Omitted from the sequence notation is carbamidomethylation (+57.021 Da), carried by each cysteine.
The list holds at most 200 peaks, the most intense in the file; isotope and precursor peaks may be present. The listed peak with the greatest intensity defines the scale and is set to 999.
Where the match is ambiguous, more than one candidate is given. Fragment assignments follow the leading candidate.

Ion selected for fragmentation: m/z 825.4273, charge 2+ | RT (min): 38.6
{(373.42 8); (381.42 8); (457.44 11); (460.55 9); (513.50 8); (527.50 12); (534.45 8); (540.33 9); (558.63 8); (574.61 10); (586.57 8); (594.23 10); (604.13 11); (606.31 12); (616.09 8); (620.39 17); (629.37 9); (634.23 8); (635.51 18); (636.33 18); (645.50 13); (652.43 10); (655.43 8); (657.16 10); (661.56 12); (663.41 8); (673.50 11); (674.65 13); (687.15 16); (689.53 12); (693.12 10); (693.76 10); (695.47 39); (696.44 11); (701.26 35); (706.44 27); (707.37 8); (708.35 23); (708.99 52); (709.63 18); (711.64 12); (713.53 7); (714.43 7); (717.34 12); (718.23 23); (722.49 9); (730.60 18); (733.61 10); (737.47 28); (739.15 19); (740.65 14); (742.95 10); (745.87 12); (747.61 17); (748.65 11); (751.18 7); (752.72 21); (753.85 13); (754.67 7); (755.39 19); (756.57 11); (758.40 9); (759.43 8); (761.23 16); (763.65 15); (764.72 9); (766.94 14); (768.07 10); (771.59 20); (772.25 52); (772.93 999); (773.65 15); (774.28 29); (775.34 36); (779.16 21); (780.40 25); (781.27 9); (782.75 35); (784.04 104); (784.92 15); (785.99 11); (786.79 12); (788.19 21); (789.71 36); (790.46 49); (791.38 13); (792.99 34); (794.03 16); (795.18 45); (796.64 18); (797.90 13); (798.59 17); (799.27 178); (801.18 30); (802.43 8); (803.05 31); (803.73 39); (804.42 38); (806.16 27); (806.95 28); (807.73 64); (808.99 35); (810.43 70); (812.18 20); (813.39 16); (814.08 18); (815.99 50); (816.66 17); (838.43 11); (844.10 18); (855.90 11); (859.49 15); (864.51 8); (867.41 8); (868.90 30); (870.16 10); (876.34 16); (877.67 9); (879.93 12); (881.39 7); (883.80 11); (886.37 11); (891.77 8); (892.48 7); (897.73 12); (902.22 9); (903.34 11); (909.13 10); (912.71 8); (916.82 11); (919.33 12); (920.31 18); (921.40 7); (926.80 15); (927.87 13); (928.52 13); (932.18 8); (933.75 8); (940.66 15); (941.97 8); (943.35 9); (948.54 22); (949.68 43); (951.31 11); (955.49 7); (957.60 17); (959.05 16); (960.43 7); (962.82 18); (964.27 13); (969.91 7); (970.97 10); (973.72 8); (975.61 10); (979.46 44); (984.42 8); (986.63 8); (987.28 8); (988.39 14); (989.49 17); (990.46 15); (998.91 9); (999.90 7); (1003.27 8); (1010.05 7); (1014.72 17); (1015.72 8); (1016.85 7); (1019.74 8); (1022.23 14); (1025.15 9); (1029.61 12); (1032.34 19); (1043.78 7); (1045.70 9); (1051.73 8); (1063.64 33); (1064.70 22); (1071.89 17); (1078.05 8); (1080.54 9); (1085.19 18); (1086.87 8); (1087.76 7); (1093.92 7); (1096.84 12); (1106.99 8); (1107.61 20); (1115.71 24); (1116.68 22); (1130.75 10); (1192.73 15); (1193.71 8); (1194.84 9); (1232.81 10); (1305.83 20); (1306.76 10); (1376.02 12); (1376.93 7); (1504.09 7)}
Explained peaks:
701.26,b6
706.44,y6
707.37,y6 13C
815.99,precursor-18(2+)
948.54,y8
1063.64,y9
1064.70,y9 13C
1115.71,b10
Candidates, best first: {"SKQLEDELATMQKK selected as M+1": 0.40, "SKQ(deam)LEDELATMQKK": 0.30, "something else": 0.30}
Observed mass: 1648.840 Da (M+1 peak)

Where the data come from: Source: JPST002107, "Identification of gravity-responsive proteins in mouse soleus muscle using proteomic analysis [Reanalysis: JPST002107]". Species of origin: Mus musculus. Recorded for this sample: strain: C57BL/6J; material: soleus muscle; treatment: hindlimb unloading. Peptides were produced with trypsin as the protease. Acquired on LTQ Orbitrap Elite. Fragment m/z values are accurate only to about 0.5.